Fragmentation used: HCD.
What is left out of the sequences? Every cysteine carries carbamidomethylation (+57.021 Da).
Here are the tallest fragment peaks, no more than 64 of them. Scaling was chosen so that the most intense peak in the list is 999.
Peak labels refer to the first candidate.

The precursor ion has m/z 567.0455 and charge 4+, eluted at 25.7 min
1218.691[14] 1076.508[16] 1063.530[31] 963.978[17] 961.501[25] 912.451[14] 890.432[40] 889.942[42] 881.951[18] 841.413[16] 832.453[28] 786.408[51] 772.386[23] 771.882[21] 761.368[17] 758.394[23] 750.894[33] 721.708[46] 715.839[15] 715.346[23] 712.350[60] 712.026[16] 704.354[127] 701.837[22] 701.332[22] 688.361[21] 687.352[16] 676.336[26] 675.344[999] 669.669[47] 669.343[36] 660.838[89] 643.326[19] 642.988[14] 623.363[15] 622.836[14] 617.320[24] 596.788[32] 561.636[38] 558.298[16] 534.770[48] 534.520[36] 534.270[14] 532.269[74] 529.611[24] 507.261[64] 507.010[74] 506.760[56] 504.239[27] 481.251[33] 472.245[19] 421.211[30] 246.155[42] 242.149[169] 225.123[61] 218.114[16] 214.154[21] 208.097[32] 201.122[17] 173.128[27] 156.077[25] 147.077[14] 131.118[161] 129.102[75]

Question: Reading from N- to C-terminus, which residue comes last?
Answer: R, arginine.

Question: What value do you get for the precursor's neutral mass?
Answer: The m/z less the proton mass (1.00728), all multiplied by 4, is 2264.153 Da.

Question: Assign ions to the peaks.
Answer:
y2	246.155
y4	504.239
y5	617.320
y6	704.354
y7	832.453
y8	961.501
y8^2	481.251
y9	1076.508
y12^2	701.332
y17^2	963.978
y17^3	642.988
y18^3	675.344
y18^4	506.760
b2	242.149
y8-H2O^2	472.245
b2-NH3	225.123
a2	214.154
int. SL-CO	173.128
int. SL	201.122
int. PGSPRK	623.363
y18^4 13C	507.010
y18^4 13C2	507.261
y17^3 13C	643.326
y12^2 13C	701.837

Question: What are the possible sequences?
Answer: LQPGSPRKPPMDEKSLEEAR
Probability: 0.99